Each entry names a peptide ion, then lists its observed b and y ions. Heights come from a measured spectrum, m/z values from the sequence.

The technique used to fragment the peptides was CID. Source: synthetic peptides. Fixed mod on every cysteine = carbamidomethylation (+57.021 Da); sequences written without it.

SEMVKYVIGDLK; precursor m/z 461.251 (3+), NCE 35
130.602 1 y2++
147.113 1 y1
216.626 1 y4++
217.082 24 b2
260.197 21 y2
273.168 9 y5++
288.147 1 b5++
322.703 2 y6++
348.122 5 b3
369.678 2 b6++
375.224 2 y3
404.234 5 y7++
419.212 22 b7++
432.245 39 y4
447.191 8 b4
468.282 2 y8++
475.754 11 b8++
504.265 4 b9++
517.816 13 y9++
545.329 44 y5
561.779 17 b10++
575.286 2 b5
583.336 100 y10++
618.321 1 b11++
644.398 3 y6
647.857 3 y11++
738.349 10 b6
807.461 2 y7
837.417 16 b7
935.556 1 y8
950.502 1 b8
1007.523 1 b9
1034.625 1 y9
1122.550 1 b10

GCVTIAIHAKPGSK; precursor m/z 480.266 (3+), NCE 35
147.113 1 y1
194.613 1 y4++
218.059 14 b2
234.145 1 y2
291.166 1 y3
317.128 6 b3
362.709 1 y7++
388.219 1 y4
418.175 2 b4
419.251 2 y8++
426.723 1 b8++
454.769 5 y9++
462.242 1 b9++
511.311 5 y10++
516.314 1 y5
526.289 1 b10++
531.260 1 b5
561.835 46 y11++
587.351 1 y6
602.297 8 b6
603.327 1 b12++
611.369 100 y12++
646.843 1 b13++
691.385 1 y13++
715.381 1 b7
724.410 1 y7
837.494 1 y8
852.440 1 b8
908.531 1 y9
923.477 1 b9
1021.615 1 y10
1051.572 1 b10

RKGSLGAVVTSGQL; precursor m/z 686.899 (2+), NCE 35
260.160 5 y2
285.203 4 b2
317.182 6 y3
342.225 2 b3
385.238 3 b8++
404.214 7 y4
429.257 5 b4
434.772 3 b9++
485.296 7 b10++
505.262 23 y5
528.812 8 b11++
542.341 10 b5
557.322 8 b12++
599.362 7 b6
604.330 23 y6
608.848 2 y13++
621.352 89 b13++
670.399 26 b7
703.398 4 y7
769.468 57 b8
774.436 1 y8
831.457 3 y9
868.536 100 b9
944.541 2 y10
969.584 29 b10
1031.573 2 y11
1056.616 16 b11
1088.595 4 y12
1113.637 19 b12
1216.690 1 y13
1241.696 1 b13

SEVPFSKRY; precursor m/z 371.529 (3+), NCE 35
182.081 2 y1
217.082 21 b2
233.642 1 y3++
277.158 1 y4++
316.150 2 b3
338.182 1 y2
350.692 2 y5++
388.203 1 b7++
399.219 30 y6++
413.203 1 b4
448.753 100 y7++
466.253 1 b8++
466.277 1 y3
513.274 7 y8++
553.309 1 y4
560.271 1 b5
647.304 1 b6
700.378 1 y5
797.430 1 y6

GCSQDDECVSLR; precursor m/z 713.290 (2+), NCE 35
218.059 7 b2
288.203 14 y2
305.091 7 b3
375.235 100 y3
382.192 1 y6++
433.150 7 b4
474.303 29 y4
497.219 1 y8++
548.177 15 b5
561.248 3 y9++
604.764 35 y10++
634.334 39 y5
663.204 12 b6
684.780 8 y11++
763.377 27 y6
792.246 14 b7
878.404 37 y7
952.277 9 b8
993.431 53 y8
1051.346 44 b9
1121.489 16 y9
1138.378 6 b10
1208.521 46 y10
1251.462 9 b11

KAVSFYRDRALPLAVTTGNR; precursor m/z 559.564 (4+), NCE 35
175.119 2 y1
200.139 1 b2
224.119 1 y4++
267.158 1 b5++
274.643 5 y5++
284.829 1 b7+++
289.162 1 y2
299.208 1 b3
323.171 1 b8+++
324.177 2 y6++
346.183 19 y3
375.205 1 b9+++
386.240 1 b4
398.884 1 b10+++
416.238 1 y8++
436.579 1 b11+++
447.231 29 y4
464.764 1 y9++
484.253 1 b8++
506.624 11 b13+++
521.306 2 y10++
530.303 1 b14+++
548.279 54 y5
568.316 1 y15+++
617.339 1 y16+++
630.691 3 b17+++
634.875 2 y12++
646.350 7 y17+++
647.347 10 y6
649.699 2 b18+++
654.365 2 b11++
679.373 24 y18+++
687.713 2 b19+++
692.389 2 y13++
696.372 1 b6
703.052 100 y19+++
718.384 5 y7
759.433 11 b13++
770.439 1 y14++
794.952 87 b14++
831.468 1 y8
844.486 37 b15++
851.971 1 y15++
852.473 1 b7
895.010 4 b16++
925.505 1 y16++
928.521 1 y9
945.533 1 b17++
967.500 1 b8
1018.555 1 y18++
1041.605 1 y10
1112.642 1 y11

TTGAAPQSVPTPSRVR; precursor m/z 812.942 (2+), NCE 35
260.124 1 b3
274.187 5 y2
331.161 4 b4
402.198 7 b5
430.288 3 y3
456.275 8 y8++
499.251 15 b6
499.791 15 y9++
517.320 4 y4
612.346 100 y11++
614.373 25 y5
627.310 7 b7
647.865 40 y12++
676.352 5 b14++
683.383 16 y13++
711.894 26 y14++
714.342 7 b8
715.421 9 y6
762.418 14 y15++
812.474 1 y7
910.463 2 b10
911.542 18 y8
998.574 14 y9
1011.511 4 b11
1108.563 3 b12
1126.633 3 y10
1195.595 1 b13
1223.686 28 y11
1294.723 2 y12
1351.696 12 b14
1365.760 1 y13
1422.781 26 y14
1450.765 50 b15

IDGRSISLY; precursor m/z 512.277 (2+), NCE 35
182.081 49 y1
229.118 3 b2
265.140 1 b5++
286.140 1 b3
295.165 28 y2
321.682 1 b6++
365.198 26 b7++
382.197 12 y3
421.740 37 b8++
442.241 4 b4
455.735 5 y8++
495.281 4 y4
529.273 5 b5
582.313 1 y5
642.357 39 b6
729.389 77 b7
738.414 1 y6
795.436 9 y7
842.473 100 b8
910.463 40 y8

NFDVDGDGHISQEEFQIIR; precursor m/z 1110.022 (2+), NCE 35
377.146 5 b3
401.287 5 y3
476.214 3 b4
529.346 7 y4
575.299 1 y9++
579.247 1 b11++
591.241 5 b5
643.276 1 b12++
648.262 1 b6
676.414 16 y5
700.370 3 y11++
707.797 1 b13++
728.881 5 y12++
763.289 6 b7
772.318 1 b14++
786.394 2 y13++
805.457 20 y6
814.905 35 y14++
820.311 1 b8
845.853 1 b15++
872.418 16 y15++
909.882 1 b16++
921.953 41 y16++
934.499 17 y7
957.370 27 b9
966.424 1 b17++
979.466 22 y17++
1053.000 8 y18++
1062.558 14 y8
1070.454 42 b10
1149.590 100 y9
1157.486 5 b11
1262.674 34 y10
1285.544 6 b12
1399.733 10 y11
1414.587 7 b13
1456.754 31 y12
1543.630 7 b14
1571.781 3 y13
1628.803 20 y14
1690.698 4 b15
1743.830 8 y15
1818.757 4 b16
1842.898 1 y16
1931.841 3 b17
1957.925 1 y17

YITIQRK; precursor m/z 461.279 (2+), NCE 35
147.113 1 y1
272.682 1 y4++
277.155 19 b2
303.214 5 y2
323.206 39 y5++
378.202 8 b3
379.748 12 y6++
388.227 2 b6++
431.272 20 y3
491.286 1 b4
544.357 19 y4
619.345 1 b5
645.404 100 y5
758.488 3 y6
775.446 5 b6

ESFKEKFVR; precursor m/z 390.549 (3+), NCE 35
246.626 1 b4++
274.187 42 y2
275.179 20 y4++
311.148 2 b5++
339.700 1 y5++
364.150 1 b3
421.256 100 y3
448.729 1 b7++
477.282 29 y7++
492.245 1 b4
498.263 5 b8++
520.798 5 y8++
549.351 5 y4
621.288 1 b5
678.393 3 y5
749.383 1 b6
806.488 1 y6
896.451 1 b7
995.520 1 b8

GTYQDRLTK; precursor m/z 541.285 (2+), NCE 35
147.113 1 y1
159.076 1 b2
248.160 14 y2
259.176 2 y4++
316.690 1 y5++
322.140 2 b3
361.167 8 b6++
361.245 8 y3
380.719 10 y6++
417.709 1 b7++
462.251 100 y7++
468.233 7 b8++
512.775 18 y8++
517.346 82 y4
565.225 19 b5
632.373 49 y5
721.326 16 b6
760.431 40 y6
834.410 33 b7
923.495 20 y7
935.458 52 b8
1024.542 1 y8

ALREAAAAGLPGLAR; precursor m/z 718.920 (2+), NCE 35
246.156 2 y2
341.230 14 b3
342.195 3 b7++
342.214 3 y7++
359.240 3 y3
377.714 1 b8++
377.732 1 y8++
406.225 1 b9++
413.251 1 y9++
416.262 2 y4
448.769 1 y10++
462.767 1 b10++
470.272 9 b4
511.293 1 b11++
513.314 49 y5
539.804 2 b12++
541.309 5 b5
596.346 3 b13++
612.346 6 b6
626.398 20 y6
626.860 20 y13++
631.864 2 b14++
683.383 55 b7
683.402 55 y14++
683.420 55 y7
754.421 52 b8
754.457 52 y8
811.442 22 b9
825.494 47 y9
896.531 89 y10
924.526 100 b10
967.568 50 y11
1021.579 1 b11
1078.600 20 b12
1096.611 55 y12
1191.684 11 b13
1262.722 33 b14

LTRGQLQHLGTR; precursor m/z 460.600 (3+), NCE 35
167.098 1 y3++
175.119 5 y1
186.124 4 b3++
215.139 5 b2
276.167 3 y2
278.664 2 b5++
292.169 46 y5++
333.188 72 y3
335.206 7 b6++
356.198 3 y6++
371.240 4 b3
399.235 17 b7++
412.741 8 y7++
428.262 8 b4
446.272 100 y4
467.764 44 b8++
505.281 2 y9++
524.307 56 b9++
552.817 11 b10++
556.320 21 b5
583.331 93 y5
603.341 5 b11++
633.855 12 y11++
669.404 20 b6
711.390 8 y6
797.463 49 b7
824.474 1 y7
934.522 2 b8
1009.554 1 y9